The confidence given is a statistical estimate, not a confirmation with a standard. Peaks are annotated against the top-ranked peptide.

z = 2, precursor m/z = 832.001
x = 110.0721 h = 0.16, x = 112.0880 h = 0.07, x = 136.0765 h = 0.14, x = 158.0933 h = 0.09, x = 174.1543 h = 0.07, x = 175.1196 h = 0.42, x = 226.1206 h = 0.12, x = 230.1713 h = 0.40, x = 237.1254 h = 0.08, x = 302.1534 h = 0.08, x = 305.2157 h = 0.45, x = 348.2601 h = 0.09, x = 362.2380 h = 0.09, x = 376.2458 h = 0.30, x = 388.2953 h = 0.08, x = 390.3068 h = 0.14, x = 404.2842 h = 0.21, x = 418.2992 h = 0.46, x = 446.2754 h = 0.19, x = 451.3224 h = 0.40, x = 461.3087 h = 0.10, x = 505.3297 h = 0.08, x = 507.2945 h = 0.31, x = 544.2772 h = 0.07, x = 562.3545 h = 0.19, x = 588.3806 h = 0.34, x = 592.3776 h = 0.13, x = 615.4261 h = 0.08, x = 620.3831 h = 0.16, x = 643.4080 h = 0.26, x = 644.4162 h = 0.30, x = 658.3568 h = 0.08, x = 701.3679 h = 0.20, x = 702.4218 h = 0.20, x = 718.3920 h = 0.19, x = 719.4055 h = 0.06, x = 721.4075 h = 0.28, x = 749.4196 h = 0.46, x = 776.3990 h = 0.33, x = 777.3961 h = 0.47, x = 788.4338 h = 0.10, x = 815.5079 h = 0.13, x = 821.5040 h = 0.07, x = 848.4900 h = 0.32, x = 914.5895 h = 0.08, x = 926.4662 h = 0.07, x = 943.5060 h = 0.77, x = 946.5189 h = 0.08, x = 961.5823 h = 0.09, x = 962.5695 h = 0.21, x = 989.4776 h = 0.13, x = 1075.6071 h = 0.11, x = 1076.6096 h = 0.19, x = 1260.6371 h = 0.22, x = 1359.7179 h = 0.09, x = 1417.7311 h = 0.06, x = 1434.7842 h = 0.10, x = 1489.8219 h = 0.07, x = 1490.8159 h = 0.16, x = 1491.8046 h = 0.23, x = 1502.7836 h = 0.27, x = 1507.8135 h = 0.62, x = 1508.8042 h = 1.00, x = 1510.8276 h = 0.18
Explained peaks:
b(4) 749.4196
tag ion 305.2157
y(1) 451.3224
y(2) 588.3806
b(5) 848.4900
b(2) 507.2945
b(1) 376.2458
y(3) 702.4218
immonium H 110.0721
b(3) 620.3831
y(4) 815.5079
a(3) 592.3776
b(7) 1075.6071
b(6) 961.5823
a(1) 348.2601
y(5) 914.5895
Candidate: (tmtpro)-AMIEVINHK(tmtpro) (prob. 99%)
PTMs: a TMTpro tag on the N-terminus and a TMTpro tag on K9
Theoretical neutral mass: 1661.9784 Da
Bonds covered: 8 of 8
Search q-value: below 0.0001
Protein: Tripeptidyl-peptidase 2 (Tpp2, Q64514)
Neutral mass: 1661.987 Da
Order taken from the database: none
Probable second peptide in the scan: (tmtpro)-VTSEPQPGFLER, 2+, precursor 832.45. Ions: y(1) 175.1196, b(2) 505.3297, y(6) 718.3920, b(4) 721.4075, y(8) 943.5060, b(6) 946.5189

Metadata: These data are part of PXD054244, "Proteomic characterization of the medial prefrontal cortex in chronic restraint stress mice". Taxon: Mus musculus. Sample conditions: material: medial prefrontal cortex. The digestion used trypsin. Data acquired on Orbitrap Fusion Lumos.